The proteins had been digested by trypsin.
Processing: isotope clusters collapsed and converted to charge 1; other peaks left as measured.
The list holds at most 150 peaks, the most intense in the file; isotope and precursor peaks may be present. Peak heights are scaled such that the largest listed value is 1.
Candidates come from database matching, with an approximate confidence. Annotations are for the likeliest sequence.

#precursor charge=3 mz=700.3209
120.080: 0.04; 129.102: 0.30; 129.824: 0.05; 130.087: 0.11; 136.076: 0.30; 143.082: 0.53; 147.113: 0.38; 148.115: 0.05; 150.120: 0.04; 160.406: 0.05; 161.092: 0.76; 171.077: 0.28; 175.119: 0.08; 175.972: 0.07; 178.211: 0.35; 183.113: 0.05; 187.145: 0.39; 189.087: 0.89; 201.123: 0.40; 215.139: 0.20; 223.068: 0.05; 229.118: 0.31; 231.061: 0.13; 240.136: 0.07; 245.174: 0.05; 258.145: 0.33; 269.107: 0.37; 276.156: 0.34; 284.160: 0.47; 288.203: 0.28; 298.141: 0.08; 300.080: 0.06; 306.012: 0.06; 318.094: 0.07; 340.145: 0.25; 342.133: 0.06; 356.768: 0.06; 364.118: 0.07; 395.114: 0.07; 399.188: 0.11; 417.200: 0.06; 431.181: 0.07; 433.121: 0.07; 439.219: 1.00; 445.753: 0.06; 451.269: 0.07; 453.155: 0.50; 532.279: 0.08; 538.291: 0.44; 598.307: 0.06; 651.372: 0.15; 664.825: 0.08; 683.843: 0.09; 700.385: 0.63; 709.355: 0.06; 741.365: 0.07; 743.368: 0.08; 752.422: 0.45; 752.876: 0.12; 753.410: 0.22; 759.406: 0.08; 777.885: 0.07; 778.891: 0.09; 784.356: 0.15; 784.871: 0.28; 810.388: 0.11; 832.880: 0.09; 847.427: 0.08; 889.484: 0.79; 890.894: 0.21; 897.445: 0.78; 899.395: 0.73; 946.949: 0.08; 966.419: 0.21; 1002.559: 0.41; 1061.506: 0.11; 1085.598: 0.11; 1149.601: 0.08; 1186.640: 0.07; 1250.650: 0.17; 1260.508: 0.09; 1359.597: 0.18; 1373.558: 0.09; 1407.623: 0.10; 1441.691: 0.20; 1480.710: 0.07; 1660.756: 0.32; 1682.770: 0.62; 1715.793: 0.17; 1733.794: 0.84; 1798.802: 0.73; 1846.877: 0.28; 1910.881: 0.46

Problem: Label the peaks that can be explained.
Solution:
147.113 y1 +K
276.156 y2 +E
439.219 y3 +Y
538.291 y4 +V
651.372 y5 +I
752.422 y6 +T
889.484 y7 +H
1002.559 y8 +L
1149.601 y9 +M[Oxidation]
1250.650 y10 +T
1480.710 y12 +DD
1682.770 y14 +DS
899.395 y15^2+ +D
1910.881 y16 +L
189.087 b2 +ST
417.200 b4 +LD
1660.756 b15
129.102 y1-H2O
130.087 y1-NH3
258.145 y2-H2O
1085.598 y9-CH4SO
832.880 y14-H2O^2+
1733.794 y15-CH4SO
890.894 y15-NH3^2+
1846.877 y16-CH4SO
946.949 y16-H2O^2+
171.077 b2-H2O
284.160 b3-H2O
399.188 b4-H2O
161.092 a2
187.145 internal TL-CO
201.123 internal LD-CO
215.139 internal TL
229.118 internal LD
231.061 internal DD
318.094 internal DDS
364.118 internal DTM[Oxidation]
431.181 internal LDDS
433.121 internal DDSD
451.269 internal HTIV
136.076 Imm-Y
148.115 y1 M+1

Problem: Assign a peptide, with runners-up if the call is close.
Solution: STLDDSDDTM[Oxidation]LHTIVYEK (prob. 99%)

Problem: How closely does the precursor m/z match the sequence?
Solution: The error is -0.2 ppm, given a calculated m/z of 700.3210.